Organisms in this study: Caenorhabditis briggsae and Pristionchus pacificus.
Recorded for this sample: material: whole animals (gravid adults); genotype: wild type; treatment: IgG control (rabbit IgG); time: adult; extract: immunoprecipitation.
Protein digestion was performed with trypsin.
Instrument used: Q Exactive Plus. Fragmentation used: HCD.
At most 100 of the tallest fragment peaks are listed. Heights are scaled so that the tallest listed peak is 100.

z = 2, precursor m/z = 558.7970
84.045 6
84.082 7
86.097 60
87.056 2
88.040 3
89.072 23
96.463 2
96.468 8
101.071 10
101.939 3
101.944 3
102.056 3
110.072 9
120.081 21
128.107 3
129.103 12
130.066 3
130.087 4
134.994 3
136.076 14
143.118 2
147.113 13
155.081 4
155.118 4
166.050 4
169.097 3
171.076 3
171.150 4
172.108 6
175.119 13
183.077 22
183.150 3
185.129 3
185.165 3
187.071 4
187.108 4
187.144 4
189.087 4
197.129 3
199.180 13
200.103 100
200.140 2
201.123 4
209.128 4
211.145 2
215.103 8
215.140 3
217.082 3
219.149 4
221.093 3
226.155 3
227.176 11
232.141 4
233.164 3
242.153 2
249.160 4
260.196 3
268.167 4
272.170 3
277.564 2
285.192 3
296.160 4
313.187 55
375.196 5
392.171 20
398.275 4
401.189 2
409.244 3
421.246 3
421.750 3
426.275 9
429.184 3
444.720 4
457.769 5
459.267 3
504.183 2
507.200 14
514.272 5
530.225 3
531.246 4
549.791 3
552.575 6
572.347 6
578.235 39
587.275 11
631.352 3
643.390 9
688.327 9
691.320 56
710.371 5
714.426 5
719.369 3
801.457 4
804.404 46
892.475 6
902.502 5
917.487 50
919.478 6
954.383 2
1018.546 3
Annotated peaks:
175.119 y1
392.171 y3
507.200 y4
578.235 y5
691.320 y6
804.404 y7
917.487 y8
200.103 b2
313.187 b3
426.275 b4
514.272 y9-H2O++
183.077 b2-NH3
296.160 b3-NH3
409.244 b4-NH3
172.108 a2
285.192 a3
398.275 a4
549.791 precursor-H2O++
185.129 internal-LA
187.071 internal-AD
199.180 internal-LL-CO
227.176 internal-LL
84.045 imm(Q-NH3)
86.097 imm(L/I)
88.040 imm(D)
101.071 imm(Q)
Top hit: AQLLLADGC(cam)R, probability 99%
Mods: carbamidomethylation on C9
Precursor error: +3.3 ppm
Bond coverage: 7 of 9
Neutral mass: 1115.579 Da
Order not shown by the fragments: A1-Q2, G8-C9